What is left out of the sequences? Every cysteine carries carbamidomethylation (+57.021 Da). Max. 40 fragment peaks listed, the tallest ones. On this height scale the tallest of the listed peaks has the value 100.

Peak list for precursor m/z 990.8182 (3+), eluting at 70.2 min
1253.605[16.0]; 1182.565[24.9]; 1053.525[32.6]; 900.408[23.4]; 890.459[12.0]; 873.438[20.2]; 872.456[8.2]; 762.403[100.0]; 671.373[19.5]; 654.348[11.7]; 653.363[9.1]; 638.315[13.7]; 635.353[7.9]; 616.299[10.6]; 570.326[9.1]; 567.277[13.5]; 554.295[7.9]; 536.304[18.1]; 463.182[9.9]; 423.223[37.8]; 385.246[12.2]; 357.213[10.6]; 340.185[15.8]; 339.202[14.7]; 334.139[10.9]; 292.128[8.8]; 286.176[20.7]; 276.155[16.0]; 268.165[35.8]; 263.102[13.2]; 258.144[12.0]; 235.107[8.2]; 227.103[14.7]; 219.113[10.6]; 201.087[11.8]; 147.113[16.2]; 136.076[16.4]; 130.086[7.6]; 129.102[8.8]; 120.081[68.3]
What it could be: {"VSVVANTPSGPVEAFDFAEYQPELFEK": "99%"}
Formula: C137H200N30O44 | Calculated mass: 2969.4335 Da | Explained intensity: 91% | Bond coverage: 13 of 26 | Protein match: Collagen type VI alpha 3 chain (COL6A3, A0ABI7X184) | Organism: Felis catus | Stretches of unproven order: V1-V3, A5-N6, P8-F17, P22-E23
Peak identities:
120.081  imm. F
129.102  y1-H2O
130.086  y1-NH3
136.076  imm. Y
147.113  y1
201.087  EA internal
219.113  AF internal
227.103  PE internal
235.107  FD-CO internal
258.144  y2-H2O
263.102  FD internal
268.165  b3-H2O
276.155  y2
286.176  b3
292.128  YQ internal
334.139  AFD internal
340.185  PEL internal
357.213  SVVA internal
385.246  b4
423.223  y3
463.182  EAFD internal
536.304  y4
567.277  PSGPVE internal
570.326  b6
616.299  PELFE internal
653.363  b7-H2O
654.348  b7-NH3
671.373  b7
762.403  y6
872.456  y7-H2O
873.438  y7-NH3
890.459  y7
1053.525  y8
1182.565  y9
1253.605  y10

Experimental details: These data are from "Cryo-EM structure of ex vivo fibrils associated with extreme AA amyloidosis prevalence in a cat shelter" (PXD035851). organism=Felis catus. AA amyloid fibrils were extracted post-mortem from the kidney of a domestic short hair cat that died of renal failure in a shelter with high AA amyloidosis prevalence. The fibril extract was analysed by cryo-EM for structure and by LC-MS/MS to identify the fibril protein (serum amyloid A). There is a single proteomics run and no comparison groups. Sample details: strain: domestic short hair; material: kidney; health: AA amyloidosis with renal failure; setting: animal shelter. Proteolysis: trypsin. Fragment spectra were generated by HCD and measured on Q Exactive.